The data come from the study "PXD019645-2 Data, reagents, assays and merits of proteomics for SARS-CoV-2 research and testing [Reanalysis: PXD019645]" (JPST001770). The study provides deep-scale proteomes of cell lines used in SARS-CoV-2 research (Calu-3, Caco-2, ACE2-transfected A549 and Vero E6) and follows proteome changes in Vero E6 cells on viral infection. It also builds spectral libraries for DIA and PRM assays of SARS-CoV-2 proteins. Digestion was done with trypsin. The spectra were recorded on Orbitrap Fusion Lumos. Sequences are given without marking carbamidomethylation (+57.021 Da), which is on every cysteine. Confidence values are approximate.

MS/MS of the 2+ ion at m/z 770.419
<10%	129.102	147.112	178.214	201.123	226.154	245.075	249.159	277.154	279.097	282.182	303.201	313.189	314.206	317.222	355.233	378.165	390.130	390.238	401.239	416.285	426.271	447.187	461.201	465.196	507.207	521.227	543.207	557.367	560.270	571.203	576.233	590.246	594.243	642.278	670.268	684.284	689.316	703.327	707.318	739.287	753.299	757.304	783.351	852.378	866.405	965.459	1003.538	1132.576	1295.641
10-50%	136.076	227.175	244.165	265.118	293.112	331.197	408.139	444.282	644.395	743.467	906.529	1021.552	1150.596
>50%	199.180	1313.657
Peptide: LIYEDYVSILSPK, 99%
Modifications: none | Theoretical neutral mass: 1538.8232 Da | Measured neutral mass: 1538.823 Da | Stretches of unproven order: none
Peak assignments: y1 at 147.112 | y2 at 244.165 | y3 at 331.197 | y4 at 444.282 | y5 at 557.367 | y6 at 644.395 | y7 at 743.467 | y8 at 906.529 | y9 at 1021.552 | y10 at 1150.596 | y11 at 1313.657 | b2 at 227.175 | b3 at 390.238 | y1-H2O at 129.102 | y2-H2O at 226.154 | y3-H2O at 313.189 | y4-H2O at 426.271 | y9-H2O at 1003.538 | y10-H2O at 1132.576 | y11-H2O at 1295.641 | b8-H2O at 965.459 | a2 at 199.180 | int. SI at 201.123 | int. ED at 245.075 | int. IY-CO at 249.159 | int. YE-CO at 265.118 | int. IY at 277.154 | int. DY at 279.097 | int. YE at 293.112 | int. SIL at 314.206 | int. DYV at 378.165 | int. YED-H2O at 390.130 | int. SILS at 401.239 | int. YED at 408.139 | int. DYVS at 465.196 | int. EDYV at 507.207 | int. IYED at 521.227 | int. YEDY at 571.203 | imm(Y) at 136.076